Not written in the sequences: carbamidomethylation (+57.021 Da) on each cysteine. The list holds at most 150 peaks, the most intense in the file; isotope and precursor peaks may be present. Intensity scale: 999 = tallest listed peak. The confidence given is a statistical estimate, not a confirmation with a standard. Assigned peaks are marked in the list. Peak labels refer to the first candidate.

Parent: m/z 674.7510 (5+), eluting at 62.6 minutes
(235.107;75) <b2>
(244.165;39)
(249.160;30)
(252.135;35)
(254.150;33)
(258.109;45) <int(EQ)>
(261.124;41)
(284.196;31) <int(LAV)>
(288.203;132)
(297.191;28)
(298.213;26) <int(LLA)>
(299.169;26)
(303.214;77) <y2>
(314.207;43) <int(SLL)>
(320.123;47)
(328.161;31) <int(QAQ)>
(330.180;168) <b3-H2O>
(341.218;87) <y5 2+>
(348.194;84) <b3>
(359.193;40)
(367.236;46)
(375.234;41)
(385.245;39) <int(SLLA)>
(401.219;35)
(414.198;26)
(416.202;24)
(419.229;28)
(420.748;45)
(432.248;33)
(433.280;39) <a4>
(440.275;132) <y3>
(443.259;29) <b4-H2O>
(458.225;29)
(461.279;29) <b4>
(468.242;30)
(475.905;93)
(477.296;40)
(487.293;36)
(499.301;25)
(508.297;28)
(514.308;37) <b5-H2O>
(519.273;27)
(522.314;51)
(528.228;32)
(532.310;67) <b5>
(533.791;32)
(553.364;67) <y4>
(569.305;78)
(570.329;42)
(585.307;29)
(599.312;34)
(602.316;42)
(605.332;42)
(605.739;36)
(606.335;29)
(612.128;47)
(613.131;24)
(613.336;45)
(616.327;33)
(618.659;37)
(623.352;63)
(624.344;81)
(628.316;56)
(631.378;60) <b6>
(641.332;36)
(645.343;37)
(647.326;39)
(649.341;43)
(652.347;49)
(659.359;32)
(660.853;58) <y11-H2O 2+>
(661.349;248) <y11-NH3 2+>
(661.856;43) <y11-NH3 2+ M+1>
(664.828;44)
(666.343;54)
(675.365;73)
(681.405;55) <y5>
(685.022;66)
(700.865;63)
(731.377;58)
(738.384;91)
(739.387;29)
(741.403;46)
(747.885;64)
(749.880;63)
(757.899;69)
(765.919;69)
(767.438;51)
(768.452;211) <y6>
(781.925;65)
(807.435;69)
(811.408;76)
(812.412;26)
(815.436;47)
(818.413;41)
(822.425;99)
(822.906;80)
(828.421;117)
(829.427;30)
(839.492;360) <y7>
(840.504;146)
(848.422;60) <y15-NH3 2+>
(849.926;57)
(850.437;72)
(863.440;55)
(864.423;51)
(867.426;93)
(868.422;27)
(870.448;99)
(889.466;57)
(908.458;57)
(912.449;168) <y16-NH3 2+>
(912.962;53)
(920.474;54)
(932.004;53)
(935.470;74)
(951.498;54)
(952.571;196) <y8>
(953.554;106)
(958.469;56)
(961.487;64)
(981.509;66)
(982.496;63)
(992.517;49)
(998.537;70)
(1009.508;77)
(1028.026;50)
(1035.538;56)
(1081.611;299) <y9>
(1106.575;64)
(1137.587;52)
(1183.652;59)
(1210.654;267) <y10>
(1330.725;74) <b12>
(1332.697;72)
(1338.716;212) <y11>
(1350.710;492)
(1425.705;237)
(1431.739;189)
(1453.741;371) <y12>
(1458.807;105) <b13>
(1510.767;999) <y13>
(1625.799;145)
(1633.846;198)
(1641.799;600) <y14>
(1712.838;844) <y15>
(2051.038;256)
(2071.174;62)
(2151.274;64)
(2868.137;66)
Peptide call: FSLLAVTNNKLEQAQAMGDQEEIASQLHKR
Est. probability: 99%
Also possible: none found
Calculated monoisotopic mass: 3368.7147 Da
Precursor error: +1.2 ppm
Share of listed intensity explained: 47%
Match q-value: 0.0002
Observed mass: 3368.719 Da
Residues whose order the peaks leave open: F1-S2, T7-E12, A14-Q15, K29-R30

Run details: Origin (species): Candida albicans. Sample conditions: strain: T0; genotype: wild type; material: cells; medium: YPD; time: exponential phase (OD 1.0-1.5). Digestion enzyme: trypsin. MS instrument: Q Exactive.